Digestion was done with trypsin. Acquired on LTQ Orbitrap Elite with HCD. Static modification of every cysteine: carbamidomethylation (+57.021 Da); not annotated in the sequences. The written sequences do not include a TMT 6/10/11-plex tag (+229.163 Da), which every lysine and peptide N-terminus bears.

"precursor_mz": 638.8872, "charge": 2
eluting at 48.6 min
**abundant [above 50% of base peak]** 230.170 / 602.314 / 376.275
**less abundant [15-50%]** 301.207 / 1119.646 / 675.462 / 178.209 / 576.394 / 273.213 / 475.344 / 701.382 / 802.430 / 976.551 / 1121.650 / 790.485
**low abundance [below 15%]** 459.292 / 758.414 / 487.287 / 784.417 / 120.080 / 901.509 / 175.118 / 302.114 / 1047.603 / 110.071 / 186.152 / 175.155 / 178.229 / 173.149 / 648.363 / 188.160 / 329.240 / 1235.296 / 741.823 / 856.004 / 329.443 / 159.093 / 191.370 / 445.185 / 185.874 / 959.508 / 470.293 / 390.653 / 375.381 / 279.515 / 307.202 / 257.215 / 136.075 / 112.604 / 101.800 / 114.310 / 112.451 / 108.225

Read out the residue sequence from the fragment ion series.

Precursor m/z 638.8872 at 2+ works out to 1275.760 Da neutral mass.

Here is the y series, read from the C-terminus and starting from water plus a proton (19.018):
y1 376.275: +357.257 = K(+229.16)
y2 475.344: +99.069 = V
y3 576.394: +101.050 = T
y4 675.462: +99.068 = V
y5 790.485: +115.023 = D
Gap between the last y ion and the whole peptide (MH+): 486.28 = maybe A + W, or E + Q, after taking off the terminal +229.16; order not shown

b ions read from the N-terminal end; the starting point is a proton (1.007):
b1 301.207: +300.200 = A with the terminal +229.16
b2 487.287: +186.080 = W
b3 602.314: +115.027 = D
b4 701.382: +99.068 = V
b5 802.430: +101.048 = T
What is left from the last b ion to MH+ less water: 456.33 = maybe K(+229.16) + V; order not shown

The matched peptide is AWDVTVK, calculated mass 1275.759 Da.

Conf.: very high
Peaks accounted for: [(159.093, "immonium W"), (230.170, "intact tag"), (273.213, "a1"), (301.207, "b1"), (302.114, "internal-WD"), (376.275, "y1"), (459.292, "a2"), (475.344, "y2"), (487.287, "b2"), (576.394, "y3"), (602.314, "b3"), (675.462, "y4"), (701.382, "b4"), (784.417, "b5-H2O"), (790.485, "y5"), (802.430, "b5")]